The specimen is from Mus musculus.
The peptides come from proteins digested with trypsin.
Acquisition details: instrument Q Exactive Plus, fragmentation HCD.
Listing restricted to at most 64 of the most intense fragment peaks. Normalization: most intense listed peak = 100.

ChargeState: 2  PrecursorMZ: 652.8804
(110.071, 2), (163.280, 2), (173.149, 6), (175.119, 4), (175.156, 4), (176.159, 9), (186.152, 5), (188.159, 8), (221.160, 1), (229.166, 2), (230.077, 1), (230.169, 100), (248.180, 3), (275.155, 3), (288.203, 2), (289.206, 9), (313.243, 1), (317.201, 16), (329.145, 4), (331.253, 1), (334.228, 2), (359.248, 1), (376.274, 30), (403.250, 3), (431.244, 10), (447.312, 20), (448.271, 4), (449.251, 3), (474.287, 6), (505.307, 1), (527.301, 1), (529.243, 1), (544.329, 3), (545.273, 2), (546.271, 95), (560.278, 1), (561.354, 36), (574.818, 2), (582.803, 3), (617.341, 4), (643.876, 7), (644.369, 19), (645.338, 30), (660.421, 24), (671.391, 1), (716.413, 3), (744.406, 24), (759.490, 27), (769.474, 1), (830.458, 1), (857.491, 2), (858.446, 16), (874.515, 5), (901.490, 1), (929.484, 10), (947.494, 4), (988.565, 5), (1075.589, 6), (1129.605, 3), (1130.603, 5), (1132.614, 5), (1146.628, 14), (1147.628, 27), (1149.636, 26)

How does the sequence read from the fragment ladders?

The precursor ion at m/z 652.8804 carries charge 2+, so its neutral mass is 1303.746 Da.

Stepping through the y ions from the C-terminus, beginning from water plus a proton (19.018):
y1 376.274: +357.256 = K(+229.16)
y2 447.312: +71.038 = A
y3 561.354: +114.042 = N
y4 660.421: +99.067 = V
y5 759.490: +99.069 = V
y6 874.515: +115.025 = D
y7 988.565: +114.050 = N
Step from the final y ion to the whole peptide (MH+): 316.19 = S with the terminal +229.16

For the b series, read from the N-terminus and start from a proton (1.007):
b1 317.201: +316.194 = S with the terminal +229.16
b2 431.244: +114.043 = N
b3 546.271: +115.027 = D
b4 645.338: +99.067 = V
b5 744.406: +99.068 = V
b6 858.446: +114.040 = N
b7 929.484: +71.038 = A
Delta (MH+ - H2O - last b): 357.26 = K(+229.16)

Peptide match [TMT6plex]-SNDVVNAK[TMT6plex]; calc. mass 1303.750 Da.

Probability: 99%
Fragment ions: 230.08 is int. ND, 230.17 is intact tag, 289.21 is a1, 317.20 is b1, 329.15 is int. NDV, 359.25 is y1-NH3, 376.27 is y1, 403.25 is a2, 431.24 is b2, 447.31 is y2, 529.24 is b3-NH3, 544.33 is y3-NH3, 546.27 is b3, 561.35 is y3, 617.34 is a4, 643.88 is precursor-H2O²⁺, 644.37 is precursor-NH3²⁺, 645.34 is b4, 660.42 is y4, 716.41 is a5, 744.41 is b5, 759.49 is y5, 830.46 is a6, 857.49 is y6-NH3, 858.45 is b6, 874.52 is y6, 901.49 is a7, 929.48 is b7, 988.57 is y7